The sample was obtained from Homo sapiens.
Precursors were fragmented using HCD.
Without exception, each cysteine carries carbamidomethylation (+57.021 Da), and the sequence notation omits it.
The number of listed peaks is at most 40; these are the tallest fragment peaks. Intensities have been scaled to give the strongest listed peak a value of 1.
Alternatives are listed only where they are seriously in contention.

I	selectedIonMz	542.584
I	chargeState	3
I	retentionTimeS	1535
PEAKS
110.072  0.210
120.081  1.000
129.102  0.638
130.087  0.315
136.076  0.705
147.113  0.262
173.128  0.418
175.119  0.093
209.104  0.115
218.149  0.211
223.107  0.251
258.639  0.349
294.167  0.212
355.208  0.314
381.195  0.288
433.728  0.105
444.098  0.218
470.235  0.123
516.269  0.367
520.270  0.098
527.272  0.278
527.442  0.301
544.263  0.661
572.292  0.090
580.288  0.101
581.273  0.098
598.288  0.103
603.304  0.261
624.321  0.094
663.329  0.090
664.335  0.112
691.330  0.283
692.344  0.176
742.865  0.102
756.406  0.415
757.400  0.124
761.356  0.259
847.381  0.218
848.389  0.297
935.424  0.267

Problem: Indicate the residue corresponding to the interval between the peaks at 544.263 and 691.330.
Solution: Gap 147.067: phenylalanine (F), residue mass 147.068.

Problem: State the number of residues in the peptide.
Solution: It contains 13 residues.

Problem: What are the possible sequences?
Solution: RHSYFSSYQDHAK - 0.99

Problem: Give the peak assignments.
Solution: imm. F (120.081); imm. Y (136.076); b4 (544.263); y1-H2O (129.102); a4 (516.269); y1-NH3 (130.087); y3 (355.208); y7 (848.389); b3 (381.195); b5 (691.330); y8 (935.424); y1 (147.113); y6 (761.356); b7-H2O (847.381); b2 (294.167); y2 (218.149); imm. H (110.072); y4 (470.235); HA internal (209.104); y5 (598.288); y5-H2O (580.288); y5-NH3 (581.273)

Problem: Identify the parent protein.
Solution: Deoxyribonuclease-2-beta (DNASE2B, Q8WZ79), residues 295 to 307.

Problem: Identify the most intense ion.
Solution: Peak at m/z 120.081, assigned imm. F: the immonium ion of phenylalanine.